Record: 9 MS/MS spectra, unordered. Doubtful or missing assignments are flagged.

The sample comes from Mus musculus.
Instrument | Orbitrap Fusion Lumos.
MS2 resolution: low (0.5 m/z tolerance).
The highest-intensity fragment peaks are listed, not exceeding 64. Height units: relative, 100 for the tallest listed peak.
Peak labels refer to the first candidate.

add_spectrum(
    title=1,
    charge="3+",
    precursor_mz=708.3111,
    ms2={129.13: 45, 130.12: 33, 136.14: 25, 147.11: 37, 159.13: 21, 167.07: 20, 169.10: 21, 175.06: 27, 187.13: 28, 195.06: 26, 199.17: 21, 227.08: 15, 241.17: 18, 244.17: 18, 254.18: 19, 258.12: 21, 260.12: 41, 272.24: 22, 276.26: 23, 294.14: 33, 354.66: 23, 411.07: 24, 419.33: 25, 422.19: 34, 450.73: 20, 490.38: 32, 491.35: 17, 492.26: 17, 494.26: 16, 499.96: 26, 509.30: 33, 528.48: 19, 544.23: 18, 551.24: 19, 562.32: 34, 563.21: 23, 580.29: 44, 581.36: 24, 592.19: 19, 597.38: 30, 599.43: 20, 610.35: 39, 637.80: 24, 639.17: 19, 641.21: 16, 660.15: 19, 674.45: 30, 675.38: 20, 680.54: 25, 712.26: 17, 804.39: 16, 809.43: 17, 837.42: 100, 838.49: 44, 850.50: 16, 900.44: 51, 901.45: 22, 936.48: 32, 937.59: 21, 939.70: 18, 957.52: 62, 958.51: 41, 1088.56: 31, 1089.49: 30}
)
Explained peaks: no assignments
Assignment: unassigned

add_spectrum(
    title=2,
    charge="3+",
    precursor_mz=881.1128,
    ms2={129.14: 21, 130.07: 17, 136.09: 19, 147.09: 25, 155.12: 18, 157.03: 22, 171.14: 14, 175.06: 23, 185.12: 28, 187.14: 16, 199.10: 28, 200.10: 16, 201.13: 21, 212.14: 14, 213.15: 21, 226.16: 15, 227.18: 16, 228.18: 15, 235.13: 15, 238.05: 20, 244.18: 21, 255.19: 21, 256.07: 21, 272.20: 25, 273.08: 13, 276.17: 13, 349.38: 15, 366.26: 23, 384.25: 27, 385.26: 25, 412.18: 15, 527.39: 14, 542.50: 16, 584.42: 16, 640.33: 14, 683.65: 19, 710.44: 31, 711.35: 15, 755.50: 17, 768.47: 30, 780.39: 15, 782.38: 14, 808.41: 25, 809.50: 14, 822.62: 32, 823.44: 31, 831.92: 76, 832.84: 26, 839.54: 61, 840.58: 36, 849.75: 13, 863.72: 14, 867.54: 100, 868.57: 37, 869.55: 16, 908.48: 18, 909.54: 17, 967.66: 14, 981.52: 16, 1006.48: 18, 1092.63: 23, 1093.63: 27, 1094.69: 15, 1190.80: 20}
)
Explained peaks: no assignments
Assignment: not identified

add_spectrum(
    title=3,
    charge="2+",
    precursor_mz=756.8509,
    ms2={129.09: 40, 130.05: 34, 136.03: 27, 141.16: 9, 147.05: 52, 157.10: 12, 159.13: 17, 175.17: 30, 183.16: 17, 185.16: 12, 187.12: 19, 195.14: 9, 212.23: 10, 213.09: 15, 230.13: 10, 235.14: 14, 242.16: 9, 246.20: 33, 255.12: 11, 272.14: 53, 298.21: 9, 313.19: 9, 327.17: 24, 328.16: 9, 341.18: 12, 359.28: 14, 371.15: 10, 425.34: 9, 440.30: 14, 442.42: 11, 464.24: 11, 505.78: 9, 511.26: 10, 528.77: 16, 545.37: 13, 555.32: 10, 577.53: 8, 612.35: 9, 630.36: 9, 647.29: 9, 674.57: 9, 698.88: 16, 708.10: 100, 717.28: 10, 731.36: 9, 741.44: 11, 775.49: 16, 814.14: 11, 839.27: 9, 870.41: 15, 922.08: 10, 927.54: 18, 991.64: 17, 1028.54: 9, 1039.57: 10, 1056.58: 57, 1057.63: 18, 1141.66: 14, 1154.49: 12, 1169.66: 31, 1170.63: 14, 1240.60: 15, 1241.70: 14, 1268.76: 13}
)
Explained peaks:
| m/z | ion |
|---|---|
| 157.10 | y1-H2O |
| 175.17 | y1 |
| 246.20 | y2 |
| 359.28 | y3 |
| 528.77 | y10 2+ |
| 731.36 | a6 |
| 741.44 | b6-H2O |
| 927.54 | y9 |
| 1039.57 | y10-NH3 |
| 1056.58 | y10 |
| 1057.63 | y10 M+1 |
| 1169.66 | y11 |
| 1170.63 | y11 M+1 |
| 1268.76 | y12 |
Assignment: Y(ph)VIESSGHAELAR selected as M+1, 65%; DNILVSGNADS(ph)TVK, 10%
Another sequence also explains some of the peaks.

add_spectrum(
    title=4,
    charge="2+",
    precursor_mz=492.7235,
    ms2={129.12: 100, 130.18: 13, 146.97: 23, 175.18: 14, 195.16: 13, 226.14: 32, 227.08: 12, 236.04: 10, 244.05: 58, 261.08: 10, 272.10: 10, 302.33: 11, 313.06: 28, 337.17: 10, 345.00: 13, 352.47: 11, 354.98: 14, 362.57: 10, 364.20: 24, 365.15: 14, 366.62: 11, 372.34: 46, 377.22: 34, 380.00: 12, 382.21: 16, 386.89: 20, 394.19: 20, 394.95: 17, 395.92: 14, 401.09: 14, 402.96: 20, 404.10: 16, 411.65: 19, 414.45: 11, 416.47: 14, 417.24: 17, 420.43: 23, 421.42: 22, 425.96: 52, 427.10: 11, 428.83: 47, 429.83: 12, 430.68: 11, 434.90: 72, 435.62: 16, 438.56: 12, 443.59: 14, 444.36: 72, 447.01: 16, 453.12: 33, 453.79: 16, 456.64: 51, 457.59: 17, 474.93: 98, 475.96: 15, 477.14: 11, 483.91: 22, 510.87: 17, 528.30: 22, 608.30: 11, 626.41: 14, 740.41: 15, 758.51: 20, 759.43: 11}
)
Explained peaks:
| m/z | ion |
|---|---|
| 129.12 | y1-H2O |
| 146.97 | y1 |
| 226.14 | b2 |
| 377.22 | y3 |
| 382.21 | b4-H3PO4 |
| 428.83 | y7 2+ |
| 483.91 | p-H2O 2+ |
| 608.30 | b5 |
| 740.41 | b7-H3PO4 |
| 758.51 | y7-H3PO4 |
Assignment: KPS(ph)SKDDK, 50%; KPSS(ph)KDDK, 40%; KDDKS(ph)SPK, 5%

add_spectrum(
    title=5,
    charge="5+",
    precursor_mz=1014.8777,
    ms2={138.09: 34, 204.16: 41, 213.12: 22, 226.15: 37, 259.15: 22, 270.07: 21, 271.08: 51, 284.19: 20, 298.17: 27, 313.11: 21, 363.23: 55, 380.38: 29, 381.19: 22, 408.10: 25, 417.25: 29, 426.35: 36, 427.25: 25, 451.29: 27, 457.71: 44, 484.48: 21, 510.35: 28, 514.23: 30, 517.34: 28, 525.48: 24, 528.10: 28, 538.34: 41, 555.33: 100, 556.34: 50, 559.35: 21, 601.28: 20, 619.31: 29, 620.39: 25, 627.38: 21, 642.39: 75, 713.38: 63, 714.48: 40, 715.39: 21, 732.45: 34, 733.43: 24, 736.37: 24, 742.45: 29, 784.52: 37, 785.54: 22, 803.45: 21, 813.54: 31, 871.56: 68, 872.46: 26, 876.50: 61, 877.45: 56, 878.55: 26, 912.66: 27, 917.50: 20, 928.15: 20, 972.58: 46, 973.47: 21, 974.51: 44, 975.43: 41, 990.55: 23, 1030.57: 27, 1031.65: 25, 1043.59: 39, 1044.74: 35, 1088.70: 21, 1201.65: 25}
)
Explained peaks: no assignments
Assignment: not identified

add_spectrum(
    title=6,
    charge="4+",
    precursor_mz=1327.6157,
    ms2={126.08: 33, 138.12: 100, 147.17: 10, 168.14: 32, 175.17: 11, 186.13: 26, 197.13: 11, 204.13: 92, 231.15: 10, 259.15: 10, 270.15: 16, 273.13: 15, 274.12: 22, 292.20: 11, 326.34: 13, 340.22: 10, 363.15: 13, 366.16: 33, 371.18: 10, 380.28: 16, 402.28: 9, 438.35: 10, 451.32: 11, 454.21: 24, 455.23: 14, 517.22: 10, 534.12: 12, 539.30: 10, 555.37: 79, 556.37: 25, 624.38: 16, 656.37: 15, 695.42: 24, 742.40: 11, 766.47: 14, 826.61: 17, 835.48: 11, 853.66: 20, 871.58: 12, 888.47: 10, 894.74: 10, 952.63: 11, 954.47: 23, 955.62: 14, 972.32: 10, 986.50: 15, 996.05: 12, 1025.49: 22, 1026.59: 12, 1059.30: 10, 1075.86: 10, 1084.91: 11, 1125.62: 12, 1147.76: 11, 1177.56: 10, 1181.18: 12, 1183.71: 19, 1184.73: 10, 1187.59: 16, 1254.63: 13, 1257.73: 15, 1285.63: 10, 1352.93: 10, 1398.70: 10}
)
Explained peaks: no assignments
Assignment: not identified

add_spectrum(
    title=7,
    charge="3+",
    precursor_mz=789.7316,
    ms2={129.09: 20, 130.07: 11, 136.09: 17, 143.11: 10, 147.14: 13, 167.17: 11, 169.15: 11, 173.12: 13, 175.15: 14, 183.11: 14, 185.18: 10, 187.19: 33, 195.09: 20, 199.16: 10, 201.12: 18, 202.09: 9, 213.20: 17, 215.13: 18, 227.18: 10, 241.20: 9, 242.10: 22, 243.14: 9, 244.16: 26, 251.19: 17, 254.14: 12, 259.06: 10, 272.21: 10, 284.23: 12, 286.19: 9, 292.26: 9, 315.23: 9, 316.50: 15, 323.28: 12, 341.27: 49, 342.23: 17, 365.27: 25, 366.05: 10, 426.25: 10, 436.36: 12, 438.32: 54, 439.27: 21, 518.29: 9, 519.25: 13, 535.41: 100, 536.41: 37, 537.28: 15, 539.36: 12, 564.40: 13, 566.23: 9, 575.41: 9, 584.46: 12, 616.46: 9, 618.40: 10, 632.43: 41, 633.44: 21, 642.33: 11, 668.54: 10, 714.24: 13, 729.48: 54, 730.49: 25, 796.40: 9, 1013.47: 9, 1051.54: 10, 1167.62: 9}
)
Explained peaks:
| m/z | ion |
|---|---|
| 147.14 | y1 |
| 187.19 | a2 |
| 215.13 | b2 |
| 227.18 | y2-NH3 |
| 244.16 | y2 |
| 284.23 | b3-H2O |
| 323.28 | y3-H2O |
| 341.27 | y3 |
| 365.27 | y7 2+ |
| 438.32 | y4 |
| 439.27 | y4 M+1 |
| 535.41 | y5 |
| 536.41 | y5 M+1 |
| 584.46 | y11 2+ |
| 632.43 | y6 |
| 633.44 | y6 M+1 |
| 642.33 | b13-H2O 2+ |
| 729.48 | y7 |
| 730.49 | y7 M+1 |
| 1167.62 | y11 |
Assignment: TLSSPSLQTDGLTAS(ph)VPPPPPPK, 35%; TLSSPSLQTDGLT(ph)ASVPPPPPPK, 25%; TLSS(ph)PSLQTDGLTASVPPPPPPK, 10%; TLSSPS(ph)LQTDGLTASVPPPPPPK, 5%
The doubt is over which residue is modified.

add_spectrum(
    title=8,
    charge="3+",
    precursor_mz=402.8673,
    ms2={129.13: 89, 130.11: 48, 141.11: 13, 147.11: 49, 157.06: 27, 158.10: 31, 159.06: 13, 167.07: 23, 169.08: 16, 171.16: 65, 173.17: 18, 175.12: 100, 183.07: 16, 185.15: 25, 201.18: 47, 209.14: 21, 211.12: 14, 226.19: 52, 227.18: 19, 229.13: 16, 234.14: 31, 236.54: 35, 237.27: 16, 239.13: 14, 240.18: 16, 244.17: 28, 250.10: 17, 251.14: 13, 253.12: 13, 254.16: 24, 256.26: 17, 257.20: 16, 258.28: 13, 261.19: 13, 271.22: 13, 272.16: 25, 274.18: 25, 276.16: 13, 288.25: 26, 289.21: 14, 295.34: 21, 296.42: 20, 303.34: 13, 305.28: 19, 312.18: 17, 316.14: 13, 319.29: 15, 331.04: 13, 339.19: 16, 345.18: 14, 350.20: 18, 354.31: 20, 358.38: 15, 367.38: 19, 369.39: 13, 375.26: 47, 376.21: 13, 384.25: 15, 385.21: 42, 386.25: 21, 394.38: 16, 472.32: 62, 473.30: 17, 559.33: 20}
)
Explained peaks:
| m/z | ion |
|---|---|
| 175.12 | y1 |
| 209.14 | b2-NH3 |
| 226.19 | b2 |
| 274.18 | y2 |
| 375.26 | y3 |
| 376.21 | y3 M+1 |
| 472.32 | y4 |
| 473.30 | y4 M+1 |
| 559.33 | y5 |
Assignment: KPS(ph)PSASPTVR, 65%; KPSPS(ph)ASPTVR, 30%; KPSPSAS(ph)PTVR, 5%
The doubt is over which residue is modified.

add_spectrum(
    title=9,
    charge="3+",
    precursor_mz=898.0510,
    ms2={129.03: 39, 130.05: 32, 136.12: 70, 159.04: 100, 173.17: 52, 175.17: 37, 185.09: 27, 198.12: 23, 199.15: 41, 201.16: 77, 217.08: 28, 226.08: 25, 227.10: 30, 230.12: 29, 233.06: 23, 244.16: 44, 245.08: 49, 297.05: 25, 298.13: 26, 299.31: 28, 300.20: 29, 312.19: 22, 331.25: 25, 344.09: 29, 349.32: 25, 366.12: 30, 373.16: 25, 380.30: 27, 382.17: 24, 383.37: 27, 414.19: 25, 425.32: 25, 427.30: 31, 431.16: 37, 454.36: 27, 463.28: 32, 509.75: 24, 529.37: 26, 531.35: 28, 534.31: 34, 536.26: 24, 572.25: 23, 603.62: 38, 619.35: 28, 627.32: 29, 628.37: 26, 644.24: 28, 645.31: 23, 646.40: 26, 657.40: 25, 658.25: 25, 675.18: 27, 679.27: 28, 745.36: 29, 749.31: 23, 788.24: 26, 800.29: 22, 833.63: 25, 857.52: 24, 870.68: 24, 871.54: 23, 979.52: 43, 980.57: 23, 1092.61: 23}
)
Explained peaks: no assignments
Assignment: no reliable match